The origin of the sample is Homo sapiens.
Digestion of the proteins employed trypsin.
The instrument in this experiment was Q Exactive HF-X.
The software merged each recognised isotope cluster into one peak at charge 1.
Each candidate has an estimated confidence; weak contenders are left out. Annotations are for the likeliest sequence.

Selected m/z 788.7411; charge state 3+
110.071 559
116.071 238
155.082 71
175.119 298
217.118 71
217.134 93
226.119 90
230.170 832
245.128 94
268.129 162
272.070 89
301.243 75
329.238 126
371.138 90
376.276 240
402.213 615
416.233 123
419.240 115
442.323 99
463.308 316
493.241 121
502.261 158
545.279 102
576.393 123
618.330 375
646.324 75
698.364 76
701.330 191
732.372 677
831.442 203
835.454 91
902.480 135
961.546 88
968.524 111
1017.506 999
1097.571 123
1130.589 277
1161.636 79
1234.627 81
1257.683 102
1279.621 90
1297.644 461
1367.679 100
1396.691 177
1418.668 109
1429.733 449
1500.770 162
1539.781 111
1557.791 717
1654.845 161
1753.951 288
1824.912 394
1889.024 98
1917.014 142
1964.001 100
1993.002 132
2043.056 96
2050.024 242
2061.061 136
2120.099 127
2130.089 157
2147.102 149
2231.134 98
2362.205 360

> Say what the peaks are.
* 116.071 = y1
* 217.118 = y2
* 968.524 = y7
* 1097.571 = y8
* 1234.627 = y9
* 329.238 = b1
* 618.330 = b4
* 732.372 = b5
* 831.442 = b6
* 902.480 = b7
* 1017.506 = b8
* 1130.589 = b9
* 1396.691 = b11
* 1753.951 = b12
* 1917.014 = b13
* 2061.061 = b15
* 2043.056 = b15-18
* 2130.089 = b16-18
* 2231.134 = b17-18
* 301.243 = a1
* 1889.024 = a13
* 110.071 = immonium H
* 230.170 = whole tag

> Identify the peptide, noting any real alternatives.
[TMT6plex]-VSSDNVADLHEK[TMT6plex]YSGSTP
Confidence: very strong

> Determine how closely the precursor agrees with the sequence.
A theoretical m/z of 788.7410 puts the error at +0.2 ppm.

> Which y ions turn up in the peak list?
y1, y2, y7, y8 and y9.

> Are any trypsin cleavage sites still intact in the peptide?
After K12; 1 in total.